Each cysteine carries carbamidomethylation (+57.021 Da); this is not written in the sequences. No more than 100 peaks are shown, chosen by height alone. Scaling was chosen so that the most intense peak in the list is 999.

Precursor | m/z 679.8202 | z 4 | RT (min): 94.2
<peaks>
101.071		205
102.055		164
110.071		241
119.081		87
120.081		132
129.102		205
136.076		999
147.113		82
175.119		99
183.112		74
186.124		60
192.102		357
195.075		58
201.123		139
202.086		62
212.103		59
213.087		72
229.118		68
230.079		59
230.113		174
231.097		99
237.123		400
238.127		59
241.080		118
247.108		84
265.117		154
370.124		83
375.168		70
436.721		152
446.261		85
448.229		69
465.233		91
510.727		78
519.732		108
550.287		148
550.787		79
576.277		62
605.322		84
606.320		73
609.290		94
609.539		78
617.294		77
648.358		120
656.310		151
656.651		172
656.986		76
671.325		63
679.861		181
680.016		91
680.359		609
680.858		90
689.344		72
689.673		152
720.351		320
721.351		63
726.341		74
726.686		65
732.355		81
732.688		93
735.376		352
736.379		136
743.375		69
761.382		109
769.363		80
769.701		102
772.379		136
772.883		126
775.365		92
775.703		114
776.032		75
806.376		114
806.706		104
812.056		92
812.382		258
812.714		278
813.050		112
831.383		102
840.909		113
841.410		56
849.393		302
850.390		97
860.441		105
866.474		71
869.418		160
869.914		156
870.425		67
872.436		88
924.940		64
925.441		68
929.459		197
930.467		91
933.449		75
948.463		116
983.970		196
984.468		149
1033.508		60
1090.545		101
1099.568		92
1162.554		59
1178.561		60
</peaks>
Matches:
* YTQEEVTQGHSLEDGLGHSSLWSR - secure
Mods: none | Error: -0.3 ppm | Explained intensity: 53% | Bond coverage: 15 of 23 | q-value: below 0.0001 | Protein: Sodium/nucleoside cotransporter 2 (Slc28a2, O88627) | Location: 36-59 | Measured neutral mass: 2715.252 Da | Residues the ladder does not order: Y1-T2, S11-D14, G15-L16, S19-L21, W22-S23
Marked peaks:
y1 +R	175.12
y3 +WS	448.23
y6 +SSL	735.38
y7 +H	872.44
y7++	436.72
y8 +G	929.46
y8++	465.23
y10 +GL	1099.57
y10++	550.29
y14++	772.38
y15++ +H	840.91
y16++ +G	869.42
y17++ +Q	933.45
y18++ +T	983.97
y18+++	656.31
y19++ +V	1033.51
y19+++	689.34
y20+++ +E	732.36
y21++ +E	1162.55
y21+++	775.37
b2 +YT	265.12
y13-NH3++	720.35
y17-NH3++	924.94
b2-H2O	247.11
b3-H2O	375.17
a2	237.12
int. VT-H2O	183.11
int. VT	201.12
int. TQ-H2O	212.10
int. EV	229.12
int. TQ	230.11
imm. Q	101.07
imm. E	102.06
imm. H	110.07
imm. Y	136.08
a2 isotope	238.13
y10++ isotope	550.79
y19+++ isotope	689.67
y20+++ isotope	732.69
y6 isotope	736.38
y14++ isotope	772.88
y21+++ isotope	775.70
y21+++ 2nd isotope	776.03
y15++ isotope	841.41
y16++ isotope	869.91
y17-NH3++ isotope	925.44
y8 isotope	930.47
y18++ isotope	984.47

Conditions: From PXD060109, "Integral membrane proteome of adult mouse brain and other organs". The biological material was derived from Mus musculus. Cleavage enzyme: trypsin.